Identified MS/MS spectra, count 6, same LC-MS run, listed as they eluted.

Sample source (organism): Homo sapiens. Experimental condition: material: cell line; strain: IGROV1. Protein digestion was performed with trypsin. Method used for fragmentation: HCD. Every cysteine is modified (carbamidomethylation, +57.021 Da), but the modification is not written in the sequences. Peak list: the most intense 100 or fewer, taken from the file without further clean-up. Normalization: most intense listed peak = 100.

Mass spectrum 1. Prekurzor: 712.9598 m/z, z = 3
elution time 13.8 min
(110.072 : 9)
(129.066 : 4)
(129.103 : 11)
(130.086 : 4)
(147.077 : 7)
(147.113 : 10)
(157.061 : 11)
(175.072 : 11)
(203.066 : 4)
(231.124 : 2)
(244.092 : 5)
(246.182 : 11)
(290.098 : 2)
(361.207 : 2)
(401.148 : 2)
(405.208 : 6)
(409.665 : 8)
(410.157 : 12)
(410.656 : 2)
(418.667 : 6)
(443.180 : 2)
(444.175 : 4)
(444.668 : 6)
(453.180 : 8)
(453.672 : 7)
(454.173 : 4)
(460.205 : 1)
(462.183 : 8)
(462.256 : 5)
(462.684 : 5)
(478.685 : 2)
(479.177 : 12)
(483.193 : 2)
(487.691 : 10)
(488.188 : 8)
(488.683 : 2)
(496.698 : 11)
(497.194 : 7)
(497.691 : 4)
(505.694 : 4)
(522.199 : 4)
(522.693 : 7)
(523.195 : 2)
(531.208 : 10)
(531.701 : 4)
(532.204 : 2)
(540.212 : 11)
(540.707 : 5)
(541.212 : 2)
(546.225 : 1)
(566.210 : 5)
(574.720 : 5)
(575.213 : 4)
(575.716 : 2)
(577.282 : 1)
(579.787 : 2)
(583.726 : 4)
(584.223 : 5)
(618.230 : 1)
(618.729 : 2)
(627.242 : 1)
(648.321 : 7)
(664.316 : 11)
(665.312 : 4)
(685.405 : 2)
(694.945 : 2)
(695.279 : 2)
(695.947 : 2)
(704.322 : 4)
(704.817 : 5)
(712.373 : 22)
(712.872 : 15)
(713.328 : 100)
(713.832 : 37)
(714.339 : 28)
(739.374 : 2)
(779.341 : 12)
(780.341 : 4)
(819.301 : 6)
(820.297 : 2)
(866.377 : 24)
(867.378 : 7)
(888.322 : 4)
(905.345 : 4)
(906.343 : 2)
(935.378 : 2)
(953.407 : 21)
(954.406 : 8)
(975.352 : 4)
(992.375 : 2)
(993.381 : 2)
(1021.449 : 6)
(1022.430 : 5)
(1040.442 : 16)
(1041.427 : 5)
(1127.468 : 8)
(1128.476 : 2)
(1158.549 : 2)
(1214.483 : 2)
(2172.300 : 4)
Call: QGHHSSSDSSSSSSDSDTDVK
Chance of being right: 99%
Fragment ions:
866.377  y8
953.407  y9
1040.442  y10
779.341  y7
410.157  b8-NH3^2+
496.698  b10-H2O^2+
246.182  y2
540.212  b11-H2O^2+
175.072  SS internal
664.316  y6
129.103  y1-H2O
157.061  SS-H2O internal
147.113  y1
110.072  immonium H
453.180  b9-H2O^2+
409.665  b8-H2O^2+
954.406  y9 isotope
1127.468  y11
462.183  b9^2+
147.077  SS-CO internal
453.672  b9-NH3^2+
867.378  y8 isotope
418.667  b8^2+
819.301  b8-NH3
584.223  b12-NH3^2+
540.707  b11-NH3^2+
462.684  b9^2+ isotope
462.256  y4
1022.430  y10-H2O
583.726  b12-H2O^2+
130.086  y1-NH3
203.066  SD internal
780.341  y7 isotope
505.694  b10^2+
454.173  b9-NH3^2+ isotope
905.345  b9-H2O
993.381  b10-NH3
820.297  b8-NH3 isotope
361.207  y3
1214.483  y12
906.343  b9-H2O isotope
410.656  b8-NH3^2+ isotope
1128.476  y11 isotope
541.212  b11-NH3^2+ isotope
992.375  b10-H2O
290.098  SSD internal
935.378  y9-H2O
443.180  b4-NH3
460.205  b4
627.242  b13-H2O^2+
577.282  y5

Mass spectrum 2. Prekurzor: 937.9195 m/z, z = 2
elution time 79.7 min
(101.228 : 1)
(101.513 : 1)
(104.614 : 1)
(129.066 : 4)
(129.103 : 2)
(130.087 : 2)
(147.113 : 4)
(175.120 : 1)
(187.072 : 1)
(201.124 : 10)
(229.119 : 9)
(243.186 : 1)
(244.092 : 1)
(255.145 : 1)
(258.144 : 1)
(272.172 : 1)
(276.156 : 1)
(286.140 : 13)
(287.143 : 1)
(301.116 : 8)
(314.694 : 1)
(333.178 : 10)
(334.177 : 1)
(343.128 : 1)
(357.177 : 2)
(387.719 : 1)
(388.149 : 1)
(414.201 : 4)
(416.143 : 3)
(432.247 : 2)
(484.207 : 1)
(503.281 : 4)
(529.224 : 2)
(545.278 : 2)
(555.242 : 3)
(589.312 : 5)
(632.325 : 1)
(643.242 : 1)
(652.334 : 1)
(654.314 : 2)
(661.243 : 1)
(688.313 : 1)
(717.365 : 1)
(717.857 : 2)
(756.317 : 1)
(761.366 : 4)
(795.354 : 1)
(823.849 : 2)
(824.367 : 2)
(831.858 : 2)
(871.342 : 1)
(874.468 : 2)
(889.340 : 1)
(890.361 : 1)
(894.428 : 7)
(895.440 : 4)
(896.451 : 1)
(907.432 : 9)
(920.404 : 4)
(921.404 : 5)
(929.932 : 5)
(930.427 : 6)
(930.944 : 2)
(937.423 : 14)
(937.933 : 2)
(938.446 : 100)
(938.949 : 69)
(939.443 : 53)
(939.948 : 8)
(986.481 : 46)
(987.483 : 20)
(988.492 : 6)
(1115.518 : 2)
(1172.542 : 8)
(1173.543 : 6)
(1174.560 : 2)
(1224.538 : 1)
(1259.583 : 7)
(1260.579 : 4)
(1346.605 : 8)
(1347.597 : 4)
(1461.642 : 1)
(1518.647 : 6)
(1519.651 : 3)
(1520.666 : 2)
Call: DLGAGDSSGEPGAEEAVGEK
Chance of being right: 99%
Fragment ions:
986.481  y10
987.483  y10 isotope
286.140  b3
201.124  a2
333.178  y3
229.119  b2
1172.542  y12
1346.605  y14
301.116  GAGD internal
1259.583  y13
1173.543  y12 isotope
1518.647  y16
988.492  y10 2nd isotope
1260.579  y13 isotope
503.281  y5
414.201  b5
147.113  y1
1347.597  y14 isotope
129.066  GA internal
761.366  y7
1519.651  y16 isotope
555.242  PGAEEA internal
130.087  y1-NH3
432.247  y4
529.224  b6
1520.666  y16 2nd isotope
129.103  y1-H2O
1115.518  y11
823.849  y18^2+
357.177  b4
871.342  b10-H2O
632.325  y6
1461.642  y15
484.207  PGAEE internal
258.144  a3
795.354  y17^2+
276.156  y2
287.143  b3 isotope
889.340  b10
187.072  GE internal
244.092  AGD internal

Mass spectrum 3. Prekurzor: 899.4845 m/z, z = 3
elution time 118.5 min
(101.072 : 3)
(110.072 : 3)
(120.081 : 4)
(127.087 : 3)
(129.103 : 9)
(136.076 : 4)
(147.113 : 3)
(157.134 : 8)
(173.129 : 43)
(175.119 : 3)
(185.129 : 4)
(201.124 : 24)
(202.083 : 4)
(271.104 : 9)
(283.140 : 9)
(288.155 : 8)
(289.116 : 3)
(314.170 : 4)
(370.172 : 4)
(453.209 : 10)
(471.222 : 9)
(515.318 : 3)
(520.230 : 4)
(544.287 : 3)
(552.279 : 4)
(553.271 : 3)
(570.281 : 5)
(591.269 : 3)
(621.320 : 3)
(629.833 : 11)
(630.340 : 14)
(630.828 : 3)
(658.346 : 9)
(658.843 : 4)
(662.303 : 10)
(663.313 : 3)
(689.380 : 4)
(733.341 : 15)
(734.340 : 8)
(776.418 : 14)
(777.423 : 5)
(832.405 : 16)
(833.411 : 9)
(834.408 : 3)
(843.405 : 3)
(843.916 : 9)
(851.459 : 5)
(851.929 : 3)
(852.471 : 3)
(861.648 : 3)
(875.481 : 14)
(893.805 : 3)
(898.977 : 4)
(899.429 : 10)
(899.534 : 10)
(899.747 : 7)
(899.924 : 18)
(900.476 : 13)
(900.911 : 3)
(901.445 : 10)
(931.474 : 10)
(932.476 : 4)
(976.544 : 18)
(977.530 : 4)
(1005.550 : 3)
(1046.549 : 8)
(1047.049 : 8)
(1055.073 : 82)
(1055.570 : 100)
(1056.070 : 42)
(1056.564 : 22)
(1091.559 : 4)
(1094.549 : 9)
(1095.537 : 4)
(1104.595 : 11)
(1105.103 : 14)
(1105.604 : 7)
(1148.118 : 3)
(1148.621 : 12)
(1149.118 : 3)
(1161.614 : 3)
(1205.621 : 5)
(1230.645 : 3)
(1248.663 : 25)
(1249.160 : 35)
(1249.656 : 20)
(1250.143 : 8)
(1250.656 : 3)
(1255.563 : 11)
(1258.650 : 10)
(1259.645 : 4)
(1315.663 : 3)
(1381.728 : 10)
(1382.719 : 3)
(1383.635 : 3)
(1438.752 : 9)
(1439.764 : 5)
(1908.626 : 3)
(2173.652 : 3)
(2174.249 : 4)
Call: TVSNSVPGRPVSSLGPGQTVSSSGPTIK
Chance of being right: 99%
Fragment ions:
1055.570  y22^2+ isotope
1055.073  y22^2+
173.129  a2
1056.070  y22^2+ 2nd isotope
1249.160  y26^2+ isotope
1248.663  y26^2+
201.124  b2
1056.564  y22^2+ 3rd isotope
1249.656  y26^2+ 2nd isotope
976.544  y10
776.418  y8
630.340  y13^2+ isotope
875.481  y9
629.833  y13^2+
1104.595  y11
1381.728  b14
1258.650  y13
1438.752  b15
129.103  y1-H2O
271.104  SNS-H2O internal
658.346  y14^2+
471.222  b5-H2O
283.140  PGQ internal
1046.549  y22-NH3^2+
1047.049  y22-NH3^2+ isotope
288.155  b3
1105.604  y11 isotope
851.459  y18^2+
1439.764  b15 isotope
570.281  b6-H2O
777.423  y8 isotope
689.380  y7
977.530  b10-H2O
1259.645  y13 isotope
658.843  y14^2+ isotope
1091.559  b23^2+
202.083  SN internal
1315.663  y14
893.805  precursor-NH3^3+
101.072  immonium Q
289.116  SNS internal
515.318  y5
621.320  y13-NH3^2+
1148.118  y24^2+
147.113  y1
1161.614  y12
544.287  y11-NH3^2+

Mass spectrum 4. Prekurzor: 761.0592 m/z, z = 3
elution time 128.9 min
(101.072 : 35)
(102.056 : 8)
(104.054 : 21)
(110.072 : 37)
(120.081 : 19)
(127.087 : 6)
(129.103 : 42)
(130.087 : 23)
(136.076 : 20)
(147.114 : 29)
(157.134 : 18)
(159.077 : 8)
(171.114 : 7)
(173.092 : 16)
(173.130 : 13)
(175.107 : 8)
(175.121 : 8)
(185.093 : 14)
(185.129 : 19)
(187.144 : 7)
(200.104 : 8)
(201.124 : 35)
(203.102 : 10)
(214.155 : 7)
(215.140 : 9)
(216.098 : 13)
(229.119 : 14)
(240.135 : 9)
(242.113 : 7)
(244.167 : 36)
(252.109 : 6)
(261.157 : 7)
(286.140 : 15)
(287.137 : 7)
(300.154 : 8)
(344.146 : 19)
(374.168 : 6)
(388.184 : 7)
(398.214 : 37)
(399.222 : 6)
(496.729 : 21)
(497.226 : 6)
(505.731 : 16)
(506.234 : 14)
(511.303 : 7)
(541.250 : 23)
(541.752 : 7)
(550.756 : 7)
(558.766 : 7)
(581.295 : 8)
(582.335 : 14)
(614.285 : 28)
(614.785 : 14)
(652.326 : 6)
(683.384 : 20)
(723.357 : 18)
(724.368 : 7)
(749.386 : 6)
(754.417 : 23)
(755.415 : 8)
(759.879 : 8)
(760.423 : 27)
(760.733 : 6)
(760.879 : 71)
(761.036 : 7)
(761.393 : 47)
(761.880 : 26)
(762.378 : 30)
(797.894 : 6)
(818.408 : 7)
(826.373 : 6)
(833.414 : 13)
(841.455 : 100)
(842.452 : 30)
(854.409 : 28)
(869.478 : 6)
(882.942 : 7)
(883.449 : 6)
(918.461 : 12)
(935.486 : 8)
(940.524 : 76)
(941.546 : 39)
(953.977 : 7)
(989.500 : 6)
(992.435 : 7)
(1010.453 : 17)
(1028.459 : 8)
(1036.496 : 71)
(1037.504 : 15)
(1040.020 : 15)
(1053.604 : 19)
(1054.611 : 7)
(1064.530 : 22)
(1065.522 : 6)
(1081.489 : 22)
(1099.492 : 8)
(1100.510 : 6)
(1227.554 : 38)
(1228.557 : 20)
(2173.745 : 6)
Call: ALQHMAAMSSAQIVSATAIHNK picked at isotope +1
Chance of being right: 90%
Fragment ions:
841.455  y8
940.524  y9
129.103  y1-H2O
1227.554  b12
110.072  immonium H
398.214  y3
101.072  immonium Q
842.452  y8 isotope
147.114  y1
854.409  b8
614.285  b12^2+
754.417  y7
130.087  y1-NH3
541.250  b11-H2O^2+
1081.489  b11-H2O
104.054  immonium M
1228.557  b12 isotope
683.384  y6
1053.604  y10
185.129  b2
723.357  b7
157.134  a2
1010.453  b10-H2O
173.092  AT internal
505.731  b10-H2O^2+
1040.020  y20-NH3^2+
582.335  y5
614.785  b12^2+ isotope
506.234  b10-H2O^2+ isotope
159.077  SA internal
581.295  b5
200.104  AQ internal
1099.492  b11
755.415  y7 isotope
1028.459  b10
287.137  SAQ internal
541.752  b11-H2O^2+ isotope
1054.611  y10 isotope
511.303  y4
261.157  y2
374.168  SSAQ internal
652.326  b6
252.109  HN internal

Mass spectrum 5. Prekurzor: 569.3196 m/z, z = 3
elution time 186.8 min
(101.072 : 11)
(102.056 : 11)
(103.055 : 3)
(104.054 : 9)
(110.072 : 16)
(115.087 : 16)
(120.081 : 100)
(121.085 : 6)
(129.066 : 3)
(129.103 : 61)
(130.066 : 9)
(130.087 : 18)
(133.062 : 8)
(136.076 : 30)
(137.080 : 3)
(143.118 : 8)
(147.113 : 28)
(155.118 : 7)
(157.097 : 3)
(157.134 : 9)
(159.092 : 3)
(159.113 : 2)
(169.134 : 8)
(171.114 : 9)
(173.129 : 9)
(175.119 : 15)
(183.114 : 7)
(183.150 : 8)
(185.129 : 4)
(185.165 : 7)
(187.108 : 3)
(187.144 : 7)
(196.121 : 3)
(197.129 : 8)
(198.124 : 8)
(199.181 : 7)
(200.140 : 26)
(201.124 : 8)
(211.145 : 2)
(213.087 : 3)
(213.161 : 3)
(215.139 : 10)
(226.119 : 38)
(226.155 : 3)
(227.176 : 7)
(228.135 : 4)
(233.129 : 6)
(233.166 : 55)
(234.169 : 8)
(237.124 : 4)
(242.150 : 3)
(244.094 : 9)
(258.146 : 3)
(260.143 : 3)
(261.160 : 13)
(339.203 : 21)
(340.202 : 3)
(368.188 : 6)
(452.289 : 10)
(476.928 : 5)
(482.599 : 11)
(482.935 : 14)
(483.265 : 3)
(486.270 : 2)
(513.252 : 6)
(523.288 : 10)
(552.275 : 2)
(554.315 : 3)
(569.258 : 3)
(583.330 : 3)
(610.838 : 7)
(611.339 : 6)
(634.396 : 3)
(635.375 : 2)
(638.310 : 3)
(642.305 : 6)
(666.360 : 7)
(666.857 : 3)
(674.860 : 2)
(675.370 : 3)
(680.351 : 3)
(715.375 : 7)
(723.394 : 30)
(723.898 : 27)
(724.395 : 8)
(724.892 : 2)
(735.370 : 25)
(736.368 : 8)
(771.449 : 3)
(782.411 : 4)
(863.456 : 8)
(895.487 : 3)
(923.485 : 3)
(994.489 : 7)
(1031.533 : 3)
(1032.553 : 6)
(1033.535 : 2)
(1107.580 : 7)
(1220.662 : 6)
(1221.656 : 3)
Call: LFPQLLMKPDYNVK
Chance of being right: 99%
Fragment ions:
120.081  immonium F
129.103  y1-H2O
233.166  a2
226.119  PQ internal
723.394  y12^2+
136.076  immonium Y
147.113  y1
723.898  y12^2+ isotope
735.370  y6
339.203  PQL internal
130.087  y1-NH3
482.935  y12^3+ isotope
261.160  b2
482.599  y12^3+
101.072  immonium Q
452.289  PQLL internal
523.288  y4
104.054  immonium M
724.395  y12^2+ 2nd isotope
234.169  a2 isotope
736.368  y6 isotope
198.124  PQ-CO internal
863.456  y7
1107.580  y9
994.489  y8
610.838  y10^2+
666.360  y11-NH3^2+
199.181  LL-CO internal
227.176  LL internal
121.085  immonium F isotope
611.339  y10^2+ isotope
1220.662  y10
368.188  y6^2+
583.330  b10-H2O^2+
213.087  PD internal
1221.656  y10 isotope
242.150  QL internal
666.857  y11-NH3^2+ isotope
226.155  KP internal
483.265  y12^3+ 2nd isotope
137.080  immonium Y isotope
260.143  MK internal
638.310  y5
674.860  y11^2+
724.892  y12^2+ 3rd isotope
486.270  b4

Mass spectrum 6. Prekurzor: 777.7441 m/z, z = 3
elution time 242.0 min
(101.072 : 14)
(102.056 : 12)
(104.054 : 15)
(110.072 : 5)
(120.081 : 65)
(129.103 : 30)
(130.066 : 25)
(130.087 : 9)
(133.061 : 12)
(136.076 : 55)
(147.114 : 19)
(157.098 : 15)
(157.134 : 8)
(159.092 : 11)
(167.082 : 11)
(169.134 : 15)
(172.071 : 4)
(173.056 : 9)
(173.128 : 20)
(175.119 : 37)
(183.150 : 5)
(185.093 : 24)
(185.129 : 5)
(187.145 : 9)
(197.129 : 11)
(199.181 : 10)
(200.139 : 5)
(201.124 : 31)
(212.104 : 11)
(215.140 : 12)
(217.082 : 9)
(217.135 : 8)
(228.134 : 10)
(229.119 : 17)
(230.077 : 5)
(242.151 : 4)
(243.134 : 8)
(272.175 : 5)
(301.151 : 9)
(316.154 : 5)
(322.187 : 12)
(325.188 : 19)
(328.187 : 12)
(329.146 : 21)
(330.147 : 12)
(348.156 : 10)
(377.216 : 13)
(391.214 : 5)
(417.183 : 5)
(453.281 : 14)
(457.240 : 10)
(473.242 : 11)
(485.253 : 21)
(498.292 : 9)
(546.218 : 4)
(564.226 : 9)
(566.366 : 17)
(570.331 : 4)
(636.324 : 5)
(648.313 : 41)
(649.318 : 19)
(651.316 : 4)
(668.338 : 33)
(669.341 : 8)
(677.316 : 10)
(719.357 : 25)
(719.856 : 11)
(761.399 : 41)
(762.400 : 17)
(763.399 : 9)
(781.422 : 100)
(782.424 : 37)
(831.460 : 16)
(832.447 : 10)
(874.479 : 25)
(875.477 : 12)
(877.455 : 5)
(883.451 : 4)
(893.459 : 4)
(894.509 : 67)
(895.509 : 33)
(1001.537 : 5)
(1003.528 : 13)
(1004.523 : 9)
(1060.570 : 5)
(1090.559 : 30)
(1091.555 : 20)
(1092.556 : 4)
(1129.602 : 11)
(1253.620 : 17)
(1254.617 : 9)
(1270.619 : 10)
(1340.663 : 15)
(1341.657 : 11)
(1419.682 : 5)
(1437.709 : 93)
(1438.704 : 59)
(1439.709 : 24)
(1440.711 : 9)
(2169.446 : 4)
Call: N(+0.98)GGVKPNIIPSYSELIYYFR
Chance of being right: 99%
Fragment ions:
781.422  b8
1437.709  y11
894.509  b9
120.081  immonium F
1438.704  y11 isotope
136.076  immonium Y
648.313  y4
761.399  y5
175.119  y1
782.424  b8 isotope
668.338  b7
895.509  b9 isotope
129.103  GV-CO internal
1090.559  y8
874.479  y6
719.357  y11^2+
1439.709  y11 2nd isotope
185.093  PS internal
485.253  y3
329.146  b4
1091.555  y8 isotope
649.318  y4 isotope
325.188  PNI internal
1253.620  y9
762.400  y5 isotope
157.098  GV internal
1340.663  y10
453.281  KPNI internal
1003.528  y7
322.187  y2
215.140  EL-CO internal
102.056  immonium E
875.477  y6 isotope
330.147  PSY-H2O internal
1341.657  y10 isotope
167.082  PS-H2O internal
212.104  PN internal
719.856  y11^2+ isotope
677.316  PSYSEL internal
228.134  NI internal
832.447  y13^2+
348.156  PSY internal
457.240  b5
301.151  a4
1004.523  y7 isotope
173.056  b2
1440.711  y11 3rd isotope
763.399  y5 2nd isotope
1254.617  y9 isotope
217.082  SE internal
669.341  b7 isotope
243.134  EL internal
230.077  b3
1060.570  b11-H2O
391.214  b8^2+
200.139  NI-CO internal
1419.682  y11-H2O
1092.556  y8 2nd isotope
651.316  b7-NH3